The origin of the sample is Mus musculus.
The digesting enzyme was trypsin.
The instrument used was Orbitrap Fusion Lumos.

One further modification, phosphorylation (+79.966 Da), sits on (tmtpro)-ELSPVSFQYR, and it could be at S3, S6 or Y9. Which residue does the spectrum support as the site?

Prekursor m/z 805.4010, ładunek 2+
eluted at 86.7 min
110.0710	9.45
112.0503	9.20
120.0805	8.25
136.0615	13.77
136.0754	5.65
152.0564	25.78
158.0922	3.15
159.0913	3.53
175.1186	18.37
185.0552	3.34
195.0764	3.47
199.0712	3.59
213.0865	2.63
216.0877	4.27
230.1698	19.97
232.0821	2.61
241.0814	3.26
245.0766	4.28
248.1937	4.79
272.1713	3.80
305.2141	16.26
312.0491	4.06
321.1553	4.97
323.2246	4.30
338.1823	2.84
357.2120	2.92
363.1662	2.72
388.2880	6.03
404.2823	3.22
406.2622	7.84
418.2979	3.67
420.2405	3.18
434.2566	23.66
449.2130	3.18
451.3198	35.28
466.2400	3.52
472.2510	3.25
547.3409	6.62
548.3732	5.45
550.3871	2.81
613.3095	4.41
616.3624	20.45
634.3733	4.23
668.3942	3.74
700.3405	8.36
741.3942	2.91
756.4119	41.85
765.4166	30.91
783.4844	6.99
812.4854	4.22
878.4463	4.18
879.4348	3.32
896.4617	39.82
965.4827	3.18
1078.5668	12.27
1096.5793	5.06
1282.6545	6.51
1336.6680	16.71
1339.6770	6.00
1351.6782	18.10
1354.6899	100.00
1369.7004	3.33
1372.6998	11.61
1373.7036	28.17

It is S3, and not S6, that fits y5 at 700.3405 and y7 at 896.4617. Localization to S3 is in line with y4 at 613.3095, y5 at 700.3405 and y7 at 896.4617; localization to Y9 is not. S3 is the site: (tmtpro)-ELS(ph)PVSFQYR.

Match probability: 99%
Explained peaks: F immonium 120.0805; Y immonium 136.0754; y1-NH3 158.0922; y1 175.1186; tag ion 305.2141; y2-NH3 321.1553; y2 338.1823; int. SFQ 363.1662; a1 406.2622; b1 434.2566; y3-NH3 449.2130; y3 466.2400; b2 547.3409; y4 613.3095; b3-H3PO4 616.3624; y5 700.3405; parent-H3PO4^2 756.4119; b5-H3PO4 812.4854; y7-H2O 878.4463; y7-NH3 879.4348; y7 896.4617; y8-H3PO4 965.4827; y9-H3PO4 1078.5668